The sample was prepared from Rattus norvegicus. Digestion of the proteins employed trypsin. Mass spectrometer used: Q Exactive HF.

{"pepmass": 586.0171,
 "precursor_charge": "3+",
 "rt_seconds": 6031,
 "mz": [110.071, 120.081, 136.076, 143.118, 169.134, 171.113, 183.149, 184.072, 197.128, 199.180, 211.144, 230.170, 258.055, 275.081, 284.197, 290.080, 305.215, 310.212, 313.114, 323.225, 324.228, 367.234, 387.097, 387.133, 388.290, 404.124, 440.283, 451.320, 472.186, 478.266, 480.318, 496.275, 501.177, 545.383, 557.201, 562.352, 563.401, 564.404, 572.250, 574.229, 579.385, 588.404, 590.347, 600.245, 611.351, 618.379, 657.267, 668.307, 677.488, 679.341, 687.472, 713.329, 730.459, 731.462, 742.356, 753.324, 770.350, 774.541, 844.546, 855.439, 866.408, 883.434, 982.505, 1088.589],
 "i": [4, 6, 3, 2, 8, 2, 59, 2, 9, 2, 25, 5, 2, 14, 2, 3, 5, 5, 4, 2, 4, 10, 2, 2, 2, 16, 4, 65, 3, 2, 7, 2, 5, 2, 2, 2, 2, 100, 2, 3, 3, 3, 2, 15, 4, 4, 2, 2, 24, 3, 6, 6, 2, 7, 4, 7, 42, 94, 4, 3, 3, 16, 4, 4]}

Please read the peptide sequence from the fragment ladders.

Precursor (3+) at m/z 586.0171: neutral mass 1755.029 Da.

With water plus a proton (19.018) as the starting point, the y ladder from the C-terminus reads:
y1 451.320: +432.302 = K(+304.21)
y2 564.404: +113.084 = L/I
y3 677.488: +113.084 = L/I
y4 774.541: +97.053 = P
Going from the last y ion to the whole peptide (MH+): 981.50 = an unread stretch

b series, read from the N-terminus, beginning at a proton (1.007):
b2 275.081: +274.074 = tentatively C(+57.02) + N, order unknown
b3 404.124: +129.043 = E
b4 501.177: +97.053 = P
b5 600.245: +99.068 = V
b6 713.329: +113.084 = L/I
b7 770.350: +57.021 = G
b8 883.434: +113.084 = L/I
b9 982.505: +99.071 = V

That gives [gap 274.074]EPVLGLVPLLK(tmtpro); these steps do not settle the rest. Mass does not tell L from I, so L stands for either.

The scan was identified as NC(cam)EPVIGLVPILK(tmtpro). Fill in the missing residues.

274.074: NC(cam), 274.074 by calculation
Peptide mass: 1755.029 Da (calculated).

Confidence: very high
Ions assigned:
y1 451.32
y2 564.40
y3 677.49
y4 774.54
b2 275.08
b3 404.12
b4 501.18
b5 600.25
b6 713.33
b7 770.35
b8 883.43
b9 982.51
b2-NH3 258.06
b3-NH3 387.10
b7-NH3 753.32
b8-NH3 866.41
a5 572.25
a7 742.36
a8 855.44
int(IG-CO) 143.12
int(PV-CO) 169.13
int(IG) 171.11
int(PI-CO) 183.15
int(PV) 197.13
int(PI) 211.14
int(IGL) 284.20
int(C(cam)E) 290.08
int(PVI) 310.21
int(PIL) 324.23
int(PVIG) 367.23
int(C(cam)EP) 387.13
int(PVIGL) 480.32
int(PVIGLV) 579.39
cleaved tag 305.22